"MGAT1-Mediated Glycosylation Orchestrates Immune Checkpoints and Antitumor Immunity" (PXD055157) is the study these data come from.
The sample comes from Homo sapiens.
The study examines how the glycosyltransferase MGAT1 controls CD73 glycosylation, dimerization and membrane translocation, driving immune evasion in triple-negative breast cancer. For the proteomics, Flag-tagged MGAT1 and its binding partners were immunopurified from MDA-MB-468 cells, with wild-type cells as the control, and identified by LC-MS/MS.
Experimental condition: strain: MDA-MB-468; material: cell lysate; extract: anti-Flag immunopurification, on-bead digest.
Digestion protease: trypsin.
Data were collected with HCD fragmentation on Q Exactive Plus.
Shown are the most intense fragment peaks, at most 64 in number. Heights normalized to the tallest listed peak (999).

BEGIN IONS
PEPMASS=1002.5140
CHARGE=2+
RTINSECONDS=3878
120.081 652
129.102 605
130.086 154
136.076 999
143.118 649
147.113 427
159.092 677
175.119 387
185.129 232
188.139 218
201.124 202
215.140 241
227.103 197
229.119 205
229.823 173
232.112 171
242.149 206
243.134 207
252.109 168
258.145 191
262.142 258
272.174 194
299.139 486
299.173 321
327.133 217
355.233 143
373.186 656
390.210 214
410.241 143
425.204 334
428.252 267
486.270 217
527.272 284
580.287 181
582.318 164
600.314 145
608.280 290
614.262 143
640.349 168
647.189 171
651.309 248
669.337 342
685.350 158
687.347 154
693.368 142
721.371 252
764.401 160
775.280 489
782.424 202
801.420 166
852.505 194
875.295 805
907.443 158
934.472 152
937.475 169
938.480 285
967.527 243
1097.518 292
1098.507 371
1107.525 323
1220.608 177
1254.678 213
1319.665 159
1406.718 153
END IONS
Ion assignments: y1 +K 147.113, y2 +D 262.142, y3 +Y 425.204, b6 608.280, b7 +L 721.371, b8 +W 907.443, b10 +AE 1107.525, b11 +L 1220.608, b12 +V 1319.665, y1-18 129.102, y1-17 130.086, a6 580.287, a7 693.368, imm(F) 120.081, imm(Y) 136.076, imm(W) 159.092
Candidates: {"AAEQAHLWAELVFLYDK": "99%"}
Mods: none; Chemical formula: C95H138N22O26; Monoisotopic mass: 2003.0153 Da; Error: -0.9 ppm; Explained intensity: 32%; Bond coverage: 9 of 16; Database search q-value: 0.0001; Order not fixed by the main ion series: A1-H6, A9-E10, F13-L14